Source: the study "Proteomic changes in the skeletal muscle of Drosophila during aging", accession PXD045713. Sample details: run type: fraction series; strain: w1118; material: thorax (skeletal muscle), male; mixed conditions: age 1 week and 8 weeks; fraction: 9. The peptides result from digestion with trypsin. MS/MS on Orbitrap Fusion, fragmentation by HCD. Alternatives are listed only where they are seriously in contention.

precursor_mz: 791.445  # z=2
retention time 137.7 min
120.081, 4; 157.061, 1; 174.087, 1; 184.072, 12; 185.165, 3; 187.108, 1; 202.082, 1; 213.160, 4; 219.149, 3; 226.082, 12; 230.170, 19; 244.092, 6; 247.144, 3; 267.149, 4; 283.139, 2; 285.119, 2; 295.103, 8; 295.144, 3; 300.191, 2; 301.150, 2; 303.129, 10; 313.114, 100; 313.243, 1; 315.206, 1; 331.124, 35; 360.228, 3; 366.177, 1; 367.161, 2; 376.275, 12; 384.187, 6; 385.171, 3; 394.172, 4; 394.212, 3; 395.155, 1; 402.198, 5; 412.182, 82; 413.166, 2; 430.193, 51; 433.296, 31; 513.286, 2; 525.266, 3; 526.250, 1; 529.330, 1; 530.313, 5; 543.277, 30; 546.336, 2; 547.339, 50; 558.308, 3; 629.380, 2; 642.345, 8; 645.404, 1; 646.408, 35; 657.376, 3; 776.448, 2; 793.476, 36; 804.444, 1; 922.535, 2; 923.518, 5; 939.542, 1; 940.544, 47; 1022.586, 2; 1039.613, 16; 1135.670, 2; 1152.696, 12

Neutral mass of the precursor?
By the relation M = (m/z − 1.00728) × 2, M is 1580.875 Da.

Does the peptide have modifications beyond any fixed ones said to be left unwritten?
Yes, it has acetylation on the N-terminus and a TMT 6/10/11-plex tag on K12.

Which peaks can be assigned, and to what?
376.275 [y_1], 433.296 [y_2], 547.339 [y_3], 646.408 [y_4], 793.476 [y_5], 940.544 [y_6], 1039.613 [y_7], 1152.696 [y_8], 244.092 [b_2], 331.124 [b_3], 430.193 [b_4], 543.277 [b_5], 642.345 [b_6], 529.330 [y_3-H2O], 530.313 [y_3-NH3], 629.380 [y_4-NH3], 776.448 [y_5-NH3], 923.518 [y_6-NH3], 1022.586 [y_7-NH3], 1135.670 [y_8-NH3], 226.082 [b_2-H2O], 313.114 [b_3-H2O], 412.182 [b_4-H2O], 413.166 [b_4-NH3], 525.266 [b_5-H2O], 526.250 [b_5-NH3], 303.129 [a_3], 402.198 [a_4], 174.087 [int. NS-CO], 184.072 [int. NS-H2O], 185.165 [int. VL-CO], 187.108 [int. SV], 202.082 [int. NS], 213.160 [int. VL], 219.149 [int. VF-CO], 247.144 [int. VF], 267.149 [int. FF-CO], 283.139 [int. NSV-H2O], 295.144 [int. FF], 300.191 [int. SVL], 301.150 [int. NSV], 360.228 [int. LVF], 394.212 [int. VFF], 120.081 [immonium F], 230.170 [cleaved tag]

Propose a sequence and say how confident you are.
1) (ac)-SNSVLVFFVNGK(tmt) - confident, 99%

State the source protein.
Xanthine dehydrogenase (ry, P10351), residues 2 to 13.

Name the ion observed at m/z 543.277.
m/z 543.277 corresponds to b_5, i.e. the first 5 residues (SNSVL), charge 1+.